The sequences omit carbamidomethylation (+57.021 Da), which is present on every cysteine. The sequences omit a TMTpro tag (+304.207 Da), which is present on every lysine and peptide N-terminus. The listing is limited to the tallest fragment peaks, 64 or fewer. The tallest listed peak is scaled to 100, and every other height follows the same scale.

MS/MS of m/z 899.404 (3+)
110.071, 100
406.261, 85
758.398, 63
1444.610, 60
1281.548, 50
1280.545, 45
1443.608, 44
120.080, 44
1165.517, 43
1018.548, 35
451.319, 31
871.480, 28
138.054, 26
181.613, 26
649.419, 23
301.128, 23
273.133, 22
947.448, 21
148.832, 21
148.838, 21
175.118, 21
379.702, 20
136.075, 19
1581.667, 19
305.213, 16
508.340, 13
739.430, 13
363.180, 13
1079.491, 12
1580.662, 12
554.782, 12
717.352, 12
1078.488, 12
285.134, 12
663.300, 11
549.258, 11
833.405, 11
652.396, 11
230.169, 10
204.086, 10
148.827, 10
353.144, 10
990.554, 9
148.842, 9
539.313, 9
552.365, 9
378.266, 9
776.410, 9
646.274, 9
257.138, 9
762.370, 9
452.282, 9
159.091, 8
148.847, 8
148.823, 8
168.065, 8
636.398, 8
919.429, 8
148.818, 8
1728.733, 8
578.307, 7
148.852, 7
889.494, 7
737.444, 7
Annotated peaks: y1 +R = 175.118, y3 +GM = 363.180, y4 +W = 549.258, y5 +N = 663.300, y6 +V = 762.370, y7 +A = 833.405, y8 +N = 947.448, y9 +M = 1078.488, y10 +S = 1165.517, y11 +D = 1280.545, y12 +Y = 1443.608, y13 +H = 1580.662, b1 +T = 406.261, y5-NH3 = 646.274, b5-H3PO4 = 758.398, b6-H3PO4 = 871.480, b7-H3PO4 = 1018.548, b8-H3PO4²⁺ = 578.307, b10-H3PO4²⁺ = 717.352, a1 = 378.266, internal FH-CO = 257.138, internal HY-CO = 273.133, internal FH = 285.134, internal HY = 301.128, imm. H = 110.071, imm. F = 120.080, imm. Y = 136.075, imm. W = 159.091, cleaved tag = 305.213, y9+i = 1079.491, y11+i = 1281.548, y12+i = 1444.610, y13+i = 1581.667
Candidate: TPS[Phospho]ADLFHYDSMNAVNWGMR
Confidence in the match: 98%
Calculated monoisotopic mass: 2695.1885 Da
Bond coverage: 13 of 19
Measured neutral mass: 2695.190 Da
Residues the ladder does not order: P2-F7, G18-M19

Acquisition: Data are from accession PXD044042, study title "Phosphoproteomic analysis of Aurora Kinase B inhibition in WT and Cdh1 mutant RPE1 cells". The sample under study is from Homo sapiens. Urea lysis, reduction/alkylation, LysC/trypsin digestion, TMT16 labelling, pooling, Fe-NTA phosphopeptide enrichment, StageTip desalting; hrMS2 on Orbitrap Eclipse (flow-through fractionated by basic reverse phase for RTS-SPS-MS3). Sample conditions: strain: RPE1; material: cells; tmt mix: wild type and Cdh1 mutant, barasertib and untreated. Digestion of the proteins employed trypsin. Instrument: Orbitrap Eclipse; fragmentation: HCD.